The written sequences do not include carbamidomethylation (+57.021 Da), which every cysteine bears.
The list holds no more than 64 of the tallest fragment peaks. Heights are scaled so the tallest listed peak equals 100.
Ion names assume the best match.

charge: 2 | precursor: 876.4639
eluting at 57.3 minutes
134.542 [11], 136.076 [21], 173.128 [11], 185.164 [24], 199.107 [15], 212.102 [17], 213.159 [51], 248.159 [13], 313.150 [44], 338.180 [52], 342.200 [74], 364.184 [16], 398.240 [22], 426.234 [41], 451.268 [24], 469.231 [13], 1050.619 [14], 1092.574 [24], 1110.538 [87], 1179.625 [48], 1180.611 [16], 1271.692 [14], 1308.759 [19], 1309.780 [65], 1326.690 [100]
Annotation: 248.159 is y2 +TK | 1179.625 is y11 | 1326.690 is y12 +F | 199.107 is b2 +TP | 313.150 is b3 +N | 426.234 is b4 +I | 398.240 is a4
Best candidate: TPNIFSAEFLVADVTK 90%
Modifications: none | Elemental formula: C81H126N18O25 | Explained intensity: 34% | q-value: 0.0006 | Source protein: mRNA cap guanine-N(7) methyltransferase (NEZAVI_LOCUS264, A0A9P0E0J2) | Protein positions: 116-131 | Taxon: Nezara viridula | Precursor neutral mass: 1750.913 Da | Residues the ladder does not order: T1-P2, S6-V14, T15-K16

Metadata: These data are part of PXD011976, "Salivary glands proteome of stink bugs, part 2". The biological material was derived from Nezara viridula. Peptides were produced with trypsin as the protease. The peptides were measured on Q Exactive Plus.